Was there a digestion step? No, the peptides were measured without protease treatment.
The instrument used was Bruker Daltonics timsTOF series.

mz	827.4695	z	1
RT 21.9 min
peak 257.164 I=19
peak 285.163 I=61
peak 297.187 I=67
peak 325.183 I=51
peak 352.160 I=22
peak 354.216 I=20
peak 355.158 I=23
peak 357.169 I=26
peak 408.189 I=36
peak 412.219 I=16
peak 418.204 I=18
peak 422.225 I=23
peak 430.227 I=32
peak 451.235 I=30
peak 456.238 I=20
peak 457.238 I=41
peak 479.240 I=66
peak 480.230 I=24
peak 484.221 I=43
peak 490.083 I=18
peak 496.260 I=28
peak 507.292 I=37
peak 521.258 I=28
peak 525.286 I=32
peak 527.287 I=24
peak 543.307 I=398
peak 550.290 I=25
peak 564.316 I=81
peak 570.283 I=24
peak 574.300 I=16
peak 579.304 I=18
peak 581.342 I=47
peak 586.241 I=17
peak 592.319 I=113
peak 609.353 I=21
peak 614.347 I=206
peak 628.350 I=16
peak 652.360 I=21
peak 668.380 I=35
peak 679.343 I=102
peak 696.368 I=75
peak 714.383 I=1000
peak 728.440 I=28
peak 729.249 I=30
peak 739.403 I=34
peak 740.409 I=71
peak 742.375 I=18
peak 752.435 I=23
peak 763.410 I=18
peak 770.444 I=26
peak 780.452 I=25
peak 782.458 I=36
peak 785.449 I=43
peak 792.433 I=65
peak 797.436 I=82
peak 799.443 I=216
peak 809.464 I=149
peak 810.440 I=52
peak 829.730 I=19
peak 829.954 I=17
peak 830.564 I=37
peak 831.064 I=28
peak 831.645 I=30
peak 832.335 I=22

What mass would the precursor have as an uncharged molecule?
It comes to 826.462 Da, via (m/z − 1.00728) × 1.

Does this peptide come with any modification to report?
The answer is no.

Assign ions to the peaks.
543.307 -> y6 | 614.347 -> y7 | 770.444 -> y8 | 285.163 -> b3 | 496.260 -> b6 | 609.353 -> b7 | 696.368 -> b8 | 525.286 -> y6-H2O | 752.435 -> y8-H2O | 479.240 -> b6-NH3 | 592.319 -> b7-NH3 | 679.343 -> b8-NH3 | 257.164 -> a3 | 581.342 -> a7 | 668.380 -> a8 | 809.464 -> p-H2O | 810.440 -> p-NH3 | 325.183 -> int(PGGL) | 412.219 -> int(PGGLS)

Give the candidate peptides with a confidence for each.
* GRAPGGLSL (confidence 0.99)

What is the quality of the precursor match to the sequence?
Theoretical m/z = 827.4734, thus error = -4.7 ppm.

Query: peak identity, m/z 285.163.
The peak at m/z 285.163 is the ion b3, which here means the first 3 residues (GRA), charge 1+.

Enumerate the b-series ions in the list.
b3, b6, b7 and b8.